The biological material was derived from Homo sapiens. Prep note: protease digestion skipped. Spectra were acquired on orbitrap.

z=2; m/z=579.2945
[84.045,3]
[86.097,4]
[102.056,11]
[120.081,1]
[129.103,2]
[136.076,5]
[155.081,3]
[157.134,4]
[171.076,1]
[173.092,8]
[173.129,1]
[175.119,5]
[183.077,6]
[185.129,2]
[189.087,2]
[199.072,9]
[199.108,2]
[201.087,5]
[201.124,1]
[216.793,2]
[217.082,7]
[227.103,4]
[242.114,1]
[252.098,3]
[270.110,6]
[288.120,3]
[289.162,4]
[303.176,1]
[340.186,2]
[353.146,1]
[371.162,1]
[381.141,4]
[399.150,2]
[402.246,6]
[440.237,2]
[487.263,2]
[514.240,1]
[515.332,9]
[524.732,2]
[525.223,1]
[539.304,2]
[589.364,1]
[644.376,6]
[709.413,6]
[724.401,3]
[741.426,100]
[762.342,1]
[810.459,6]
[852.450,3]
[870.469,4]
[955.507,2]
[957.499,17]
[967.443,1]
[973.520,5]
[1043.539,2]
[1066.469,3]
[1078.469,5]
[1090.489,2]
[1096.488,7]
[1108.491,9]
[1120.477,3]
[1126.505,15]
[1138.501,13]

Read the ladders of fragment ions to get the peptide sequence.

Precursor (2+) at m/z 579.2945: neutral mass 1156.574 Da.

y ladder (C-terminus first), start = water + proton (19.018):
y1 175.119: +156.101 = R
y2 289.162: +114.043 = N
y3 402.246: +113.084 = L/I
y4 515.332: +113.086 = L/I
y5 644.376: +129.044 = E
y6 741.426: +97.050 = P
y7 870.469: +129.043 = E
y8 957.499: +87.030 = S
Mass difference, last y ion to MH+: 200.08 = possibly A + E

Start at 1.007 (a proton) and follow the b series from the N-terminus:
b2 201.087: +200.080 = possibly A + E, or C + P
b3 288.120: +87.033 = S

These singly charged ions give only part of the sequence: <200.080>SEPELLNR. Any L could be I.

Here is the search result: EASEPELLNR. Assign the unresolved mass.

200.080 Da is EA, whose residues add up to 200.080.
Peptide mass: 1156.572 Da (calculated).

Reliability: 0.99
Peaks accounted for: 84.045 (imm(E-H2O)); 86.097 (imm(L/I)); 102.056 (a1); 173.092 (a2); 175.119 (y1); 183.077 (b2-H2O); 189.087 (internal SE-CO); 199.072 (internal SE-H2O); 199.108 (internal EP-CO); 201.087 (b2); 217.082 (internal SE); 227.103 (internal EP); 270.110 (b3-H2O); 288.120 (b3); 289.162 (y2); 340.186 (internal PEL); 399.150 (b4-H2O); 402.246 (y3); 515.332 (y4); 644.376 (y5); 724.401 (y6-NH3); 741.426 (y6); 852.450 (y7-H2O); 870.469 (y7); 957.499 (y8)
Likely interfering peptide: ALYTGLVHQR, charge 2, m/z 579.33; its peaks: 185.129 (b2); 303.176 (y2); 440.237 (y3); 539.304 (y4); 709.413 (y6); 810.459 (y7); 973.520 (y8)